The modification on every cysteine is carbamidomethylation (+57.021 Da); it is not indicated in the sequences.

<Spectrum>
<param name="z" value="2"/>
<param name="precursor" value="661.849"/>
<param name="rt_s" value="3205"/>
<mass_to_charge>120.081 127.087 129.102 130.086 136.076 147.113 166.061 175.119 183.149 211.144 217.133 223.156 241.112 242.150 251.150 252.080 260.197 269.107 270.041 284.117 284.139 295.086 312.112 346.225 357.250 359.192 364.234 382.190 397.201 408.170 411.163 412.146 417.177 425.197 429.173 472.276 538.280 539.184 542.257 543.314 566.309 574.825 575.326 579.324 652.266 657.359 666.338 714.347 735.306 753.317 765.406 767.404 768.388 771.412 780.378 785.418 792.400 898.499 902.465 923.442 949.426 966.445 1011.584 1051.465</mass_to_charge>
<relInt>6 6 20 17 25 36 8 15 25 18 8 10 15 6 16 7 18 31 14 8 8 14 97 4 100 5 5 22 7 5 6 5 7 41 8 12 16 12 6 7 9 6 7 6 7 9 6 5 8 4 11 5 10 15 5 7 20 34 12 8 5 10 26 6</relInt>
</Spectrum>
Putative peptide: [Carbamyl]-MHLLQNADPLK (near certain)
Calculated mass: 1321.6813 Da
Intensity explained: 65%
Backbone bonds with an ion: 10 of 10
Source protein: HLA class II histocompatibility antigen gamma chain (CD74, P04233)
Ions assigned:
- 129.102: y1-H2O
- 130.086: y1-NH3
- 147.113: y1
- 183.149: internal-PL-CO
- 211.144: internal-PL
- 223.156: internal-HL-CO
- 242.150: internal-LQ
- 251.150: internal-HL
- 260.197: y2
- 284.117: a2
- 312.112: b2
- 357.250: y3
- 364.234: internal-HLL
- 397.201: a3
- 425.197: b3
- 429.173: internal-QNAD
- 472.276: y4
- 538.280: b4
- 543.314: y5
- 566.309: y10-NH3++
- 574.825: y10++
- 575.326: y10++ 13C
- 657.359: y6
- 666.338: b5
- 767.404: y7-H2O
- 768.388: y7-NH3
- 780.378: b6
- 785.418: y7
- 898.499: y8
- 949.426: b8-NH3
- 966.445: b8
- 1011.584: y9

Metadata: The sample was sourced from Homo sapiens. Experimental condition: clinical group: histologically normal; time: adult; material: monocytes; extract: basic reversed-phase peptide fractionation; method: basic reversed-phase fractionation, LTQ Orbitrap Elite; fraction: 26. Fragmented by HCD.